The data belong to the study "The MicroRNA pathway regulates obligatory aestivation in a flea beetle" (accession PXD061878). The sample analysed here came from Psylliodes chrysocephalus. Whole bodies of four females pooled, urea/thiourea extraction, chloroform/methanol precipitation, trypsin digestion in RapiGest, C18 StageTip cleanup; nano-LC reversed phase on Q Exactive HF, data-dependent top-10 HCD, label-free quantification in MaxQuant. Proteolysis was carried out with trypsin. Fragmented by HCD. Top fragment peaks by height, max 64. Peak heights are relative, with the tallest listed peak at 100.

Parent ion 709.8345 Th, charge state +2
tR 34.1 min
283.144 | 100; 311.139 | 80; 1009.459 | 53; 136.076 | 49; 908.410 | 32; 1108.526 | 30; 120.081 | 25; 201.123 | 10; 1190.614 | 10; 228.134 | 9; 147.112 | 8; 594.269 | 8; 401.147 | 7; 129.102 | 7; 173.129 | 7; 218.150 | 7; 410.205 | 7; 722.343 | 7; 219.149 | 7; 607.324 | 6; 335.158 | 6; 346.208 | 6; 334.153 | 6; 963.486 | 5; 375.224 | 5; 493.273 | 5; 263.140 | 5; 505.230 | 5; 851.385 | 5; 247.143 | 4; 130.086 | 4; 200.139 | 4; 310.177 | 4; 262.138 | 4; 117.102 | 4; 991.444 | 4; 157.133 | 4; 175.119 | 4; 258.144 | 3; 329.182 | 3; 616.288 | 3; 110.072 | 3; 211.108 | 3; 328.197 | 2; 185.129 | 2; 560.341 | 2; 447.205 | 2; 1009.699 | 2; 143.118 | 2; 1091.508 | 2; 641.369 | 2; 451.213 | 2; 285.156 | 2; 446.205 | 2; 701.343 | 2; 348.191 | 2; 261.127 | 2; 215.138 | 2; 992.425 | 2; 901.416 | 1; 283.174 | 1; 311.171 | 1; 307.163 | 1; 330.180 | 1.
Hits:
1) YFVTGEDNFQAK (0.99)
PTMs: none
Intensity explained: 80%
Backbone bonds with an ion: 10 of 11
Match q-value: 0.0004
Measured neutral mass: 1417.654 Da
Order not shown by the fragments: Y1-F2
Peak annotations:
- imm(F), 120.081
- y_1-H2O, 129.102
- y_1-NH3, 130.086
- imm(Y), 136.076
- y_1, 147.112
- y_2-H2O, 200.139
- y_2-NH3, 201.123
- y_2, 218.150
- internal FV-CO, 219.149
- internal FV, 247.143
- internal VTG, 258.144
- a_2, 283.144
- b_2, 311.139
- y_3-H2O, 328.197
- y_3-NH3, 329.182
- internal FVT-H2O, 330.180
- y_3, 346.208
- internal FVT, 348.191
- b_3, 410.205
- y_4, 493.273
- y_9^2+, 505.230
- y_5, 607.324
- y_6, 722.343
- y_7, 851.385
- y_8, 908.410
- y_9-H2O, 991.444
- y_9-NH3, 992.425
- y_9, 1009.459
- y_10-NH3, 1091.508
- y_10, 1108.526